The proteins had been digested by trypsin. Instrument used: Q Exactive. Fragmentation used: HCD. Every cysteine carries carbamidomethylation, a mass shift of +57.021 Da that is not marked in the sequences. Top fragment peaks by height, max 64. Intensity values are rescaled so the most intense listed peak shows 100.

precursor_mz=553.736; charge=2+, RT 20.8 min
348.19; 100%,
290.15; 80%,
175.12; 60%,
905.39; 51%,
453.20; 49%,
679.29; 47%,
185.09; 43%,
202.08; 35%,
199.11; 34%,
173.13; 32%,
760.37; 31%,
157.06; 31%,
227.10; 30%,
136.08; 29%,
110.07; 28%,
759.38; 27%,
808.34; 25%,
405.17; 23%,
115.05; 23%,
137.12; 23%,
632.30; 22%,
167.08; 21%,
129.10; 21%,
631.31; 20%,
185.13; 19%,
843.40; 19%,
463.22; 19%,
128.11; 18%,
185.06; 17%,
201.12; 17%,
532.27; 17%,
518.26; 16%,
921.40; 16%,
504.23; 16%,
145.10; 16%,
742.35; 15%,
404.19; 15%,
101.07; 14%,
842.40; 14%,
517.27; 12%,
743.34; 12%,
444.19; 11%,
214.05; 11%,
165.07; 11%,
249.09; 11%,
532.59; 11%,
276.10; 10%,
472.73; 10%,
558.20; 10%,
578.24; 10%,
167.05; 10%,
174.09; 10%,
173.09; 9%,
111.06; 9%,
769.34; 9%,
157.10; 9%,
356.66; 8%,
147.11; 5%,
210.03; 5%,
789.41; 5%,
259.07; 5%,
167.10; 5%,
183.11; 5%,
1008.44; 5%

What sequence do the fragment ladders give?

At charge 2+, a precursor m/z of 553.736 gives a neutral mass of 1105.457 Da.

y-ion series, C-terminus onward, starting at 19.018 (water plus a proton):
y1 185.13: +166.11 = R(+10.01)
y2 348.19: +163.06 = Y
y3 463.22: +115.03 = D
y4 578.24: +115.02 = D
y5 679.29: +101.05 = T
y6 808.34: +129.05 = E
y7 905.39: +97.05 = P
Step from the last y ion to MH+: 201.07 = possibly N + S

Reading, N- to C-terminus: (201.07 Da)PETDDYR(+10.01) (unresolved stretches are given as masses).

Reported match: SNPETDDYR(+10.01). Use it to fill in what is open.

SN weighs 201.075, for the gap of 201.07.
The peptide's calculated mass is 1105.455 Da.

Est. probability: 99%
Assignments: y(2) = 348.19, y(7) = 905.39, y(7)++ = 453.20, y(5) = 679.29, b(2) = 202.08, Imm-Y = 136.08, y(6) = 808.34, y(1) = 185.13, y(3) = 463.22, b(2)-NH3 = 185.06, y(7)-H2O++ = 444.19, int PETDD = 558.20, y(4) = 578.24, a(2) = 174.09